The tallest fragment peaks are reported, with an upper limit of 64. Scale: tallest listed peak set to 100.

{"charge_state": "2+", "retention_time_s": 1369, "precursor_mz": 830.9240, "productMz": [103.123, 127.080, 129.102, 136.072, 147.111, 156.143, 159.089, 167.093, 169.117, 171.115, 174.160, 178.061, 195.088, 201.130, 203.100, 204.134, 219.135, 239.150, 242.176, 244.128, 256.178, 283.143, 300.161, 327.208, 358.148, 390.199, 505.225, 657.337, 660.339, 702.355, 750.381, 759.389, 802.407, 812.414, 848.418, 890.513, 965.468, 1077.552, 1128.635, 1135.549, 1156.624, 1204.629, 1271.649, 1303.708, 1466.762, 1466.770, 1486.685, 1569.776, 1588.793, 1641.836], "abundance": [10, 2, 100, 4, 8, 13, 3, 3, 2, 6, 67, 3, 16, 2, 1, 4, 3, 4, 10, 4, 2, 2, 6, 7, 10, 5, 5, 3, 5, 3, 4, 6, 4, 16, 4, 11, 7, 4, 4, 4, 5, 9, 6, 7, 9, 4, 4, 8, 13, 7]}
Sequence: GHYVSLRPFVN[Deamidated]GEGK
Assignment confidence: very high, 99%
Mods: deamidation on N11
Theoretical neutral mass: 1659.8369 Da
Precursor error: -2.1 ppm
Share of listed intensity explained: 45%
Cleavages seen: 10 of 14
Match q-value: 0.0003
Measured neutral mass: 1659.833 Da
Stretches of unproven order: S5-L6, P8-V10, G12-E13
Assignments:
- y1-H2O, 129.102
- y1, 147.111
- a2, 167.093
- b2, 195.088
- y2, 204.134
- b3, 358.148
- y4, 390.199
- y5, 505.225
- b6, 657.337
- y14++, 802.407
- y8, 848.418
- a10, 1128.635
- b10, 1156.624
- y11, 1204.629
- b11, 1271.649
- y12, 1303.708
- y13, 1466.762

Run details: The protease used was trypsin.